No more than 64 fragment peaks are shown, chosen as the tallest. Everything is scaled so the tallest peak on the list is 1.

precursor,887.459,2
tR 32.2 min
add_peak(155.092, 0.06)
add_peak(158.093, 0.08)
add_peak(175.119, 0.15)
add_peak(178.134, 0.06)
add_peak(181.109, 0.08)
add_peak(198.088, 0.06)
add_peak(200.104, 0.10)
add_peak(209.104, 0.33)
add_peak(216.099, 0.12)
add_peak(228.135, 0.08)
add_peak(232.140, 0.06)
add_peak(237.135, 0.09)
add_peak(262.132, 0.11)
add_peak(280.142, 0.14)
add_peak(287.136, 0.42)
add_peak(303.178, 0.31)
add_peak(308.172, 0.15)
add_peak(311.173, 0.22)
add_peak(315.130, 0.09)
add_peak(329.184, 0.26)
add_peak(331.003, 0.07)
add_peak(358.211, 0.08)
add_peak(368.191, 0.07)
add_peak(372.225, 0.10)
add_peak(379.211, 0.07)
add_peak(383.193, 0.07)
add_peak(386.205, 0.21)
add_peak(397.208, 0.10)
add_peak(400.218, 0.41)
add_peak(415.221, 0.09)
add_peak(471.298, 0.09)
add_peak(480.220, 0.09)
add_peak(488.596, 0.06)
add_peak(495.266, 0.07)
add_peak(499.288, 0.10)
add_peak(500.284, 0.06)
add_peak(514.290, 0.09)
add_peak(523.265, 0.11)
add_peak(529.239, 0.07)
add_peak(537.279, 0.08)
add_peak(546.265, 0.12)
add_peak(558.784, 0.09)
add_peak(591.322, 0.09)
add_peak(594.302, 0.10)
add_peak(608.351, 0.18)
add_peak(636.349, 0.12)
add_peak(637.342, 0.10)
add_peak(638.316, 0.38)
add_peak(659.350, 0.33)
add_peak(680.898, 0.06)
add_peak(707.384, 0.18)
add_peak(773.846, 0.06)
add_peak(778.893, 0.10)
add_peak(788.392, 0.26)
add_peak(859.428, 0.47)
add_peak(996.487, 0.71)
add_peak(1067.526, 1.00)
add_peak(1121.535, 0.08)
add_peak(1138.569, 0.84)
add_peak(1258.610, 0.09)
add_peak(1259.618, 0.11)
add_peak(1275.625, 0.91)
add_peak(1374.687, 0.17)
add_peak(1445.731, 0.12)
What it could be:
1. ISQAVHAAHAEINEAGR (confident)
Modified residues: none
Theoretical neutral mass: 1772.8918 Da
Matched intensity: 85%
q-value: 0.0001
Protein's organism: Gallus gallus
Observed mass: 1772.903 Da
Stretches of unproven order: I1-Q3, N13-E14
Fragment matches:
158.093	y1-NH3
175.119	y1
181.109	int HA-CO
198.088	int SQ-H2O
200.104	int QA
209.104	int HA
216.099	int SQ
228.135	int IN
232.140	y2
237.135	int VH
280.142	int HAA
287.136	int SQA
303.178	y3
308.172	int AVH
311.173	b3-H2O
315.130	int NEA
329.184	b3
372.225	a4
379.211	int AVHA
383.193	b4-NH3
386.205	int SQAV
400.218	b4
499.288	b5
529.239	y5-NH3
546.265	y5
608.351	a6
636.349	b6
638.316	y12++
659.350	y6
707.384	b7
778.893	y15-NH3++
788.392	y7
859.428	y8
996.487	y9
1067.526	y10
1121.535	y11-NH3
1138.569	y11
1258.610	y12-NH3
1259.618	y12-NH3 13C
1275.625	y12
1374.687	y13
1445.731	y14

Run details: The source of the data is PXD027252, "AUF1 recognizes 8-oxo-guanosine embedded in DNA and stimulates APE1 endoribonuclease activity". The origin of the sample is Homo sapiens. enzyme=trypsin. The fragmentation method was HCD, and the measurements were made on Q Exactive.